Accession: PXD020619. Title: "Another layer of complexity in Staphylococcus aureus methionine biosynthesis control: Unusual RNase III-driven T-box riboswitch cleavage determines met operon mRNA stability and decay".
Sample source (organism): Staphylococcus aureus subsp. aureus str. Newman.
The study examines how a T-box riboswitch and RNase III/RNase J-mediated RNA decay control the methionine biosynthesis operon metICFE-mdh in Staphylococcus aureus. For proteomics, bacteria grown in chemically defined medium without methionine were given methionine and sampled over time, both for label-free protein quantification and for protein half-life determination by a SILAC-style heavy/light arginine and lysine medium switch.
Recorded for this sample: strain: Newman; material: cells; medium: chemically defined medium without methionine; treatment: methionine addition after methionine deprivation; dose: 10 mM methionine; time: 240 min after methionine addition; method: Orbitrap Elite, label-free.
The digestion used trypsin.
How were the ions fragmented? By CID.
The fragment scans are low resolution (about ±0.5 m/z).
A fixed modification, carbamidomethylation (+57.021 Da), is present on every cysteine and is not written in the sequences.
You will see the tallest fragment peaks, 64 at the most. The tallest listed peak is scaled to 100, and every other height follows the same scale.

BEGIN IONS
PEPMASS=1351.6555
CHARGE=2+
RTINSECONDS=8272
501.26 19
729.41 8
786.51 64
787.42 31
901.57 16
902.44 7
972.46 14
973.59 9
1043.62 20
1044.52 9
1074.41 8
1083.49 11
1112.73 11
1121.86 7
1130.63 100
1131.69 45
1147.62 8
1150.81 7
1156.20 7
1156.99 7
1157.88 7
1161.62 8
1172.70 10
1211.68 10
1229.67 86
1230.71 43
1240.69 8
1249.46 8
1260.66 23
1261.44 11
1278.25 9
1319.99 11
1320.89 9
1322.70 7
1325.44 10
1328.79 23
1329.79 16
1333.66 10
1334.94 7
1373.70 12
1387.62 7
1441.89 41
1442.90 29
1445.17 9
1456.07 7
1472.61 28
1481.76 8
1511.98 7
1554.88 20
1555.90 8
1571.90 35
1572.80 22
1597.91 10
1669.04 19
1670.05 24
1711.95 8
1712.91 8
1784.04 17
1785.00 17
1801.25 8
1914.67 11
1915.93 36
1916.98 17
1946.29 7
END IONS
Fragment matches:
y4 501.26
y6 +PM 729.41
y7 +G 786.51
y9 +AD 972.46
y10 +A 1043.62
y11 +S 1130.63
y12 +V 1229.67
y13 +V 1328.79
y14 +L 1441.89
y15 +I 1554.88
y17 +GG 1669.04
y18 +D 1784.04
y23 2+ 1121.86
b12 1147.62
b13 +I 1260.66
b14 +L 1373.70
b16 +VV 1571.90
b20 1915.93
y12-H2O 1211.68
b18-H2O 1711.95
y8 or b9-NH3 901.57
y23-H2O 2+ or y11-H2O 1112.73
y9 13C 973.59
y10 13C 1044.52
y11 13C 1131.69
y12 13C 1230.71
y13 13C 1329.79
y14 13C 1442.90
y15 13C 1555.90
b16 13C 1572.80
y17 13C 1670.05
y18 13C 1785.00
b20 13C 1916.98
Best candidate: NMITGAAQMDGGILVVSAADGPMPQTR with an M+1 precursor 75%; or another sequence or form 25%